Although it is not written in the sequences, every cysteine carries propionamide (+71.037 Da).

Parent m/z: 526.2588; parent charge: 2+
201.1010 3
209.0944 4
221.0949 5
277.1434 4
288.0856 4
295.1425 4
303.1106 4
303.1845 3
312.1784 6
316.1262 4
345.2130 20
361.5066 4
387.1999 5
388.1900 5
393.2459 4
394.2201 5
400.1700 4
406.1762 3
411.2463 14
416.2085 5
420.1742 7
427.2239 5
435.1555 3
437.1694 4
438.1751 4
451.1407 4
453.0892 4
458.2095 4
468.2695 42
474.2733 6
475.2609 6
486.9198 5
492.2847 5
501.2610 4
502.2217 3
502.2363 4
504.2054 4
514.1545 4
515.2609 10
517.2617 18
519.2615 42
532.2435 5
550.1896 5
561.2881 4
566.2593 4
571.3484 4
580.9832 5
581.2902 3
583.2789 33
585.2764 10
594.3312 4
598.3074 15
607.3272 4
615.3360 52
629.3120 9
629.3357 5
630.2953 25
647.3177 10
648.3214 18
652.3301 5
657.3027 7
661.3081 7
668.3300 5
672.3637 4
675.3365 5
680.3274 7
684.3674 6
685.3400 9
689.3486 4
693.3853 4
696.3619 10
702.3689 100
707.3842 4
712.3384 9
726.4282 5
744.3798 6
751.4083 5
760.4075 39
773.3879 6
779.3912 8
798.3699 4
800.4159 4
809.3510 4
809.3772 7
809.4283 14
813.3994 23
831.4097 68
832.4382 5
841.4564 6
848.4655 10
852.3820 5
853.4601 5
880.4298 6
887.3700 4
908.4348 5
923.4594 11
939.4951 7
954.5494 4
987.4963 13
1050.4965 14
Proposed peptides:
#1 GYESFGVHR (firm)
PTMs: none
Chemical formula: C47H66N14O14
Monoisotopic mass: 1050.4883 Da
Explained intensity: 36%
Bonds covered: 6 of 8
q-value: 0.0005
Protein: 1,4-alpha-glucan-branching enzyme (GBE1, Q04446)
Species: Homo sapiens
Precursor neutral mass: 1050.503 Da
Assignments:
mz,ion
312.1784,y2
411.2463,y3
468.2695,y4
615.3360,y5
702.3689,y6
831.4097,y7
416.2085,y7++
221.0949,b2
437.1694,b4
394.2201,y3-NH3
598.3074,y5-NH3
684.3674,y6-H2O
685.3400,y6-NH3
813.3994,y7-H2O

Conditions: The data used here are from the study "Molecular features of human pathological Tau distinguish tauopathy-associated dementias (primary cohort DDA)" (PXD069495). The sample originates from Homo sapiens. Conditions of this sample: material: cerebral cortex; clinical group: chronic traumatic encephalopathy; extract: sarkosyl-insoluble fraction. Proteolysis: trypsin. Instrument = timsTOF Pro.